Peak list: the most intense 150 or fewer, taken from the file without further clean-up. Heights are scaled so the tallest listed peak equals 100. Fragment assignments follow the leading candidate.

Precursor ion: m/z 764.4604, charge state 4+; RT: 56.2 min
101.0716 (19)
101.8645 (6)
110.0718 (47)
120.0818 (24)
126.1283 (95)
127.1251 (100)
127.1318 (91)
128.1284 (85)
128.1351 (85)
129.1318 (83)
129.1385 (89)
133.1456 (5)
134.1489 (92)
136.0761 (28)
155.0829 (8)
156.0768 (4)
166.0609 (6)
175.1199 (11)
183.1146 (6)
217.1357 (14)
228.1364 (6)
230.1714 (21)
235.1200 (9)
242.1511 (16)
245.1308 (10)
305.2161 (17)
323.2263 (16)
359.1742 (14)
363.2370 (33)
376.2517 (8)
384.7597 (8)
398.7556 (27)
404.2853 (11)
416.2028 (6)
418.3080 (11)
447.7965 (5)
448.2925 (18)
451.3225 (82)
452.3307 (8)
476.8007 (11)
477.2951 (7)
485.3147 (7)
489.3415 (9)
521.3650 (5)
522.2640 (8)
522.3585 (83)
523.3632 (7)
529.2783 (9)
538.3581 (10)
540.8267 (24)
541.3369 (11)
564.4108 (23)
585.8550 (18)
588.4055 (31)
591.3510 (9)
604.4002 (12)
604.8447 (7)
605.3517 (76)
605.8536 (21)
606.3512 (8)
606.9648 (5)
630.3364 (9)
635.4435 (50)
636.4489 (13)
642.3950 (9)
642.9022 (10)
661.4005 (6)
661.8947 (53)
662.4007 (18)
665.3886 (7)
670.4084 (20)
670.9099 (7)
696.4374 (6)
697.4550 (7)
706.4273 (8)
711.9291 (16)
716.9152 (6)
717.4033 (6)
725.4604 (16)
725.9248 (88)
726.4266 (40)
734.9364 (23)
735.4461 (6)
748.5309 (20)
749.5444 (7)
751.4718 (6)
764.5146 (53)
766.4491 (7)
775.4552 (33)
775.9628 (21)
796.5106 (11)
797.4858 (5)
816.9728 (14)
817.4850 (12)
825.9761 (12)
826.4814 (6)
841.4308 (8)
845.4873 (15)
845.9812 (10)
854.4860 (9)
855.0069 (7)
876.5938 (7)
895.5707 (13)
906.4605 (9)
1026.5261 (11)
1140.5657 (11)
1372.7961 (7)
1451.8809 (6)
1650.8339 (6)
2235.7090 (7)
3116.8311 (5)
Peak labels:
451.3225  y1 +K[+304.2071]
522.3585  y2 +A
635.4435  y3 +I
748.5309  y4 +L
876.5938  y5 +Q
376.2517  b1 +[+304.2071]-A
489.3415  b2 +I
588.4055  b3 +V
725.4604  b4 +H
363.2370  b4 2+
796.5106  b5 +A
398.7556  b5 2+
895.5707  b6 +V
448.2925  b6 2+
476.8007  b7 2+ +G
540.8267  b8 2+ +Q
605.3517  b9 2+ +E
661.8947  b10 2+ +L
725.9248  b11 2+ +Q
775.4552  b12 2+ +V
825.9761  b13 2+ +T
854.4860  b14 2+ +G
716.9152  b11-H2O 2+
717.4033  b11-NH3 2+
766.4491  b12-H2O 2+
816.9728  b13-H2O 2+
845.4873  b14-H2O 2+
155.0829  GP internal
217.1357  PF-CO internal
228.1364  QV internal
242.1511  LQ internal
245.1308  PF internal
359.1742  PFN internal
101.0716  immonium Q
110.0718  immonium H
120.0818  immonium F
305.2161  intact tag
126.1283  tag reporter
127.1251  tag reporter
127.1318  tag reporter
128.1284  tag reporter
128.1351  tag reporter
129.1318  tag reporter
129.1385  tag reporter
133.1456  tag reporter
134.1489  tag reporter
523.3632  y2 13C
605.8536  b9 2+ 13C
606.3512  b9 2+ 13C2
636.4489  y3 13C
662.4007  b10 2+ 13C
726.4266  b11 2+ 13C
775.9628  b12 2+ 13C
826.4814  b13 2+ 13C
Leading candidate: [+304.2071]-AIVHAVGQELQVTGPFNLQLIAK[+304.2071]
Confidence: 0.99
Modifications: a TMTpro tag on the N-terminus and a TMTpro tag on K23; Formula: C128[13C]14H234N32[15N]4O37; Share of listed intensity explained: 75%; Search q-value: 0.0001; Taxon: Mus musculus; Neutral mass: 3053.812 Da; Order not fixed by the main ion series: P15-L18

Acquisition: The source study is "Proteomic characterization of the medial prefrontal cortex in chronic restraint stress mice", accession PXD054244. The sample was sourced from Mus musculus. Recorded for this sample: material: medial prefrontal cortex. Protease for the digest: trypsin. Mass spectrometer: Orbitrap Fusion Lumos.